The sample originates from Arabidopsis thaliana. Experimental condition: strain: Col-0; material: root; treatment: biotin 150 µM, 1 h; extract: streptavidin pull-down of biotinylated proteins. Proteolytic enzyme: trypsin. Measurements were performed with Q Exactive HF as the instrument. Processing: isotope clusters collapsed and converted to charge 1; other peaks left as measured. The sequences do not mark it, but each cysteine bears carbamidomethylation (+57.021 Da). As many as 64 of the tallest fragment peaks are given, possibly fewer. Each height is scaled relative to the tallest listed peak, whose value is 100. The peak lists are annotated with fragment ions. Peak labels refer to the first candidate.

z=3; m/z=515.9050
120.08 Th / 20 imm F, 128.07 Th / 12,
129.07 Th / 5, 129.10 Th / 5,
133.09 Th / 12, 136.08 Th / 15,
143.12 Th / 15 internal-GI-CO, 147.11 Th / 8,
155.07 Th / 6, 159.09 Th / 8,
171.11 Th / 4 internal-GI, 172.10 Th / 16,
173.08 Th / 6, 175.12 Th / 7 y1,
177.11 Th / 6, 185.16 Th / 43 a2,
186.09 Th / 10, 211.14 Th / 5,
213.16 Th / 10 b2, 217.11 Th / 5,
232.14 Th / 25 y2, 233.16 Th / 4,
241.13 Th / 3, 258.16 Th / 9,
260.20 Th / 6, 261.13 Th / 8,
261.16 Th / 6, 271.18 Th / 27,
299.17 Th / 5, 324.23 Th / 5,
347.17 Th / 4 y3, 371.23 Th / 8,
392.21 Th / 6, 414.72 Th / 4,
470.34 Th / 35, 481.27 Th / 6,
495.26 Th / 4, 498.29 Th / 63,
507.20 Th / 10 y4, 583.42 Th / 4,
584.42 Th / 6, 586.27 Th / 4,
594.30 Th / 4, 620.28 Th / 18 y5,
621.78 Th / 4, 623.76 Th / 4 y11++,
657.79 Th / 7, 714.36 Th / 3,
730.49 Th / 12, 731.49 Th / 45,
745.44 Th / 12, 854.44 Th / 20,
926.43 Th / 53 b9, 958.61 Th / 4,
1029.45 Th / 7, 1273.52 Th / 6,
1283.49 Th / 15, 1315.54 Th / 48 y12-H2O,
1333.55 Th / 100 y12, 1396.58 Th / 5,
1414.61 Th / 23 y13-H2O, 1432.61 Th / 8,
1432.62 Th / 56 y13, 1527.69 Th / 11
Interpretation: IVSFVGGIDLCDGR + a calcium ion in place of two protons (+37.947 Da) (site open)
Confidence: toss-up
Competing matches: IVSFVGGLDLCDGR with a calcium ion in place of two protons (+37.947 Da) (unlocalised) (toss-up)
Mass alone cannot separate the I and L versions.
Measured neutral mass: 1544.693 Da